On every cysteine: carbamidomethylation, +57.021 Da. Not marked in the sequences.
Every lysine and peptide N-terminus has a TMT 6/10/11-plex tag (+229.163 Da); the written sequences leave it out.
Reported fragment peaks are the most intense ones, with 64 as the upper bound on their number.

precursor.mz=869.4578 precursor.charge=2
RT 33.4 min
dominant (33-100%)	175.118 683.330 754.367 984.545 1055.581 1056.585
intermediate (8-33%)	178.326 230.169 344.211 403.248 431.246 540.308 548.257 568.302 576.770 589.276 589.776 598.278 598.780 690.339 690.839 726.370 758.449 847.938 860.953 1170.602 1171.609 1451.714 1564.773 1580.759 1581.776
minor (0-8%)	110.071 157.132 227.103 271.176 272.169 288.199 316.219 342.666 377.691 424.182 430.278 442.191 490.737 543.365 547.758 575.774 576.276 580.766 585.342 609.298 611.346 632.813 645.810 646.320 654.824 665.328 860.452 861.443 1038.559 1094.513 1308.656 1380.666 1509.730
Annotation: y1 +R at 175.118; y2 +I at 288.199; y4 +AA at 430.278; y5 +L at 543.365; y7 +NT at 758.449; y9 +PE at 984.545; y10 +A at 1055.581; y11 +D at 1170.602; y14 +GSH at 1451.714; y14^2 at 726.370; b2 +GG at 344.211; b3 +S at 431.246; b4 +H at 568.302; b5 +D at 683.330; b6 +A at 754.367; b8^2 +PE at 490.737; b9 +N at 1094.513; b9^2 at 547.758; b10^2 +T at 598.278; b11 +L at 1308.656; b11^2 at 654.824; b12^2 +A at 690.339; y2-NH3 at 271.176; y10-NH3 at 1038.559; b5-H2O at 665.328; b10-H2O^2 at 589.276; b10-NH3^2 at 589.776; b11-H2O^2 at 645.810; b11-NH3^2 at 646.320; a2 at 316.219; a3 at 403.248; a4 at 540.308; precursor-H2O^2 at 860.452; precursor-NH3^2 at 860.953; int. PE at 227.103; int. PENT at 442.191; Imm-H at 110.071; intact tag at 230.169; b9^2+i at 548.257; b12^2+i at 690.839; y10+i at 1056.585
Top candidate: GGSHDAPENTLAAIR, probability 0.99
PTMs: only the fixed ones; Theoretical neutral mass: 1736.9009 Da; Intensity explained: 78%; Cleavages seen: 13 of 14; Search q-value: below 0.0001; From protein: Glycerophosphodiester phosphodiesterase 1 (GDE1, Q9NZC3); Residues: 72-86; Taxon: Homo sapiens; Precursor neutral mass: 1736.901 Da

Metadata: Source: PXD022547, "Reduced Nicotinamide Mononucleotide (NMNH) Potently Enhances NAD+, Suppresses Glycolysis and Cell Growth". The sample derives from Homo sapiens. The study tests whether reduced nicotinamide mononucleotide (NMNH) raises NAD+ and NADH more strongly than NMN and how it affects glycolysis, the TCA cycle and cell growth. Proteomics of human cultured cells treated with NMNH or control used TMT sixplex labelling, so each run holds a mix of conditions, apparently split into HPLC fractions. Sample conditions: material: cultured cells. Protease: trypsin. Instrument and fragmentation method: Orbitrap Fusion Lumos, HCD.